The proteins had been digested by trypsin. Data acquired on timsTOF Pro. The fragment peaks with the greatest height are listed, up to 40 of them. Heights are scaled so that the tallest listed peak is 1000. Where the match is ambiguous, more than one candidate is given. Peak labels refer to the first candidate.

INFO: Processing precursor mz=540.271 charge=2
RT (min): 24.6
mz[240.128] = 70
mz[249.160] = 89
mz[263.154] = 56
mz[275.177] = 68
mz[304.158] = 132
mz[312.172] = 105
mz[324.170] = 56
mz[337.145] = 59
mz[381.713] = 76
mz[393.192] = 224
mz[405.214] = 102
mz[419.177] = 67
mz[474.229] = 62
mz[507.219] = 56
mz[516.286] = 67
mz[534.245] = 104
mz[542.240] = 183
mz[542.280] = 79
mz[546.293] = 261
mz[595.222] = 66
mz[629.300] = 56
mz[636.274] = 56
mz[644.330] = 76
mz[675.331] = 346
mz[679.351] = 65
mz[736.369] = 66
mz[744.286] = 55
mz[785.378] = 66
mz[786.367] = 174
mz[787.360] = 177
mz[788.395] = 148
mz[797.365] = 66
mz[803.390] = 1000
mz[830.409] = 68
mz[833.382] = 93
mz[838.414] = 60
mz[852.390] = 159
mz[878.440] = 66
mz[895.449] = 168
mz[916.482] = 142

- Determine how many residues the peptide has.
  A total of 8 residues.

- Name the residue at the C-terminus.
  That is arginine (R).

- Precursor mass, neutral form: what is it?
  1078.527 Da, i.e. (m/z − 1.00728) × 2.

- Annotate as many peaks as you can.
  y2+ +ER 304.16; y4+ +IE 546.29; y5+ +E 675.33; y6+ +Q 803.39; y7+ +I 916.48; b3+ +YIQ 405.21; b4+ +E 534.25; y6-H2O+ 785.38; y6-NH3+ 786.37; y6-H2O++ 393.19; a2+ 249.16

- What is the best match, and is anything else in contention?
  YIQEIEER, very strong

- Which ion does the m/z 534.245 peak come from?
  The peak at m/z 534.245 is the ion b4+, which here means the first 4 residues (YIQE), charge 1+.